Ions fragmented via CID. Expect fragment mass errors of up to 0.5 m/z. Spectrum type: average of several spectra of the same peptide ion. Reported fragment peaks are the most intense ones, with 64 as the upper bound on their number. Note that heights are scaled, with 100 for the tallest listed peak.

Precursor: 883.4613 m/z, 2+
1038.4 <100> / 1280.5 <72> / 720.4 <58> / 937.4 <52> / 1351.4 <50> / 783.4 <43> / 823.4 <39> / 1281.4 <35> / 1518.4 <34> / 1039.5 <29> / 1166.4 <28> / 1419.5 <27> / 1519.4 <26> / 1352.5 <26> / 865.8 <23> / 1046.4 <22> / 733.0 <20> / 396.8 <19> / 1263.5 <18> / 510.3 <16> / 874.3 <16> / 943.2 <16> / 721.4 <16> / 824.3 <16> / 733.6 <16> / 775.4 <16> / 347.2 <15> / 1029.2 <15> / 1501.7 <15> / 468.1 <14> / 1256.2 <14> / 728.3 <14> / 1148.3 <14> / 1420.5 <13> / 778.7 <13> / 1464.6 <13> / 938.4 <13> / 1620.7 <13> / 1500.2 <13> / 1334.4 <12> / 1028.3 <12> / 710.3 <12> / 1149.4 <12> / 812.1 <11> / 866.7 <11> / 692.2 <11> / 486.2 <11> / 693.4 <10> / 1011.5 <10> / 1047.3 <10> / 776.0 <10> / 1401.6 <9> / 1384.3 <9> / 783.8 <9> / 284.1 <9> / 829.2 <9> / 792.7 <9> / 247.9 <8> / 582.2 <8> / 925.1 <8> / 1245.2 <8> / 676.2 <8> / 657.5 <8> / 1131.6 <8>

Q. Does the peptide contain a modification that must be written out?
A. No, none to report.

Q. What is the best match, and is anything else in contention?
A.
1. SITIANQTNCPLYVTK (99%)

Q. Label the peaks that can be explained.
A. 1038.4 = y9 | 1280.5 = y11 | 720.4 = y6 | 937.4 = y8 | 1351.4 = y12 | 783.4 = y14²⁺ | 823.4 = y7 | 1281.4 = y11 M+1 | 1518.4 = b14 | 1039.5 = y9 M+1 | 1166.4 = y10 | 1419.5 = b13 | 1519.4 = b14 M+1 | 1352.5 = y12 M+1 | 1046.4 = b10 | 733.0 = y13²⁺ | 1263.5 = y11-NH3 | 510.3 = y4 | 874.3 = p-H2O²⁺ | 943.2 = b9 | 721.4 = y6 M+1 | 824.3 = y7 M+1 | 347.2 = y3 | 1029.2 = b10-NH3 | 1501.7 = b14-NH3 | 468.1 = b5-H2O | 728.3 = b7 | 1420.5 = b13 M+1 | 1464.6 = y13 | 938.4 = y8 M+1 | 1028.3 = b10-H2O | 710.3 = b7-H2O | 486.2 = b5 | 1047.3 = b10 M+1 | 1401.6 = b13-H2O | 284.1 = b3-H2O | 829.2 = b8 | 247.9 = y2 | 582.2 = b6-H2O | 676.2 = y12²⁺